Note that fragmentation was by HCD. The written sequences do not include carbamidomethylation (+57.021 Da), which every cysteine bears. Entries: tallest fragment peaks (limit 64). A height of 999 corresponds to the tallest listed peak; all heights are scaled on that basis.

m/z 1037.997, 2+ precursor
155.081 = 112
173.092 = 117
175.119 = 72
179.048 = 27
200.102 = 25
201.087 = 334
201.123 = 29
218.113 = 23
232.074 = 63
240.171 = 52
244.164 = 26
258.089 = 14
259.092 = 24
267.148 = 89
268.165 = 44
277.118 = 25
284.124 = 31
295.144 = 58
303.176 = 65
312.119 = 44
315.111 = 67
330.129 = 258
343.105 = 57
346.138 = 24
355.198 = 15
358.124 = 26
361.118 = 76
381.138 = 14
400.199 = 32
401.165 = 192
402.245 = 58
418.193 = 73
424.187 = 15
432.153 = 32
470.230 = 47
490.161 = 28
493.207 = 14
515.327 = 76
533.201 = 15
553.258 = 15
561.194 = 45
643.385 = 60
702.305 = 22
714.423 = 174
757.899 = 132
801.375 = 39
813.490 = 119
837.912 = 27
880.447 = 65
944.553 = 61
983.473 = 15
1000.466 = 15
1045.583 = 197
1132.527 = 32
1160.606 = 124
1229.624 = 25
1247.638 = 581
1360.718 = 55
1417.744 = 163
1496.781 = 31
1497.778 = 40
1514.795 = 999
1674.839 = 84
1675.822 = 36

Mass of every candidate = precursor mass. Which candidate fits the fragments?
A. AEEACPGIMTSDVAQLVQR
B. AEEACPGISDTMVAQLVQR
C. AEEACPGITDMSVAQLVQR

B - AEEACPGISDTMVAQLVQR.

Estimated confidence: confident
Interpreted peaks: 155.081: internal-PG, 173.092: a2, 175.119: y1, 200.102: internal-AQ, 201.087: b2, 201.123: internal-IS, 232.074: internal-AC, 258.089: internal-CP, 259.092: internal-EE, 268.165: internal-PGI, 303.176: y2, 312.119: b3-18, 315.111: internal-CPG, 330.129: b3, 343.105: internal-EAC-18, 355.198: internal-PGIS, 361.118: internal-EAC, 401.165: b4, 402.245: y3, 490.161: internal-EEAC, 515.327: y4, 533.201: a5, 561.194: b5, 643.385: y5, 714.423: y6, 757.899: y14(2+), 813.490: y7, 837.912: y15(2+), 1045.583: y9, 1160.606: y10, 1229.624: y11-18, 1247.638: y11, 1360.718: y12, 1417.744: y13, 1496.781: y14-18, 1497.778: y14-17, 1514.795: y14, 1674.839: y15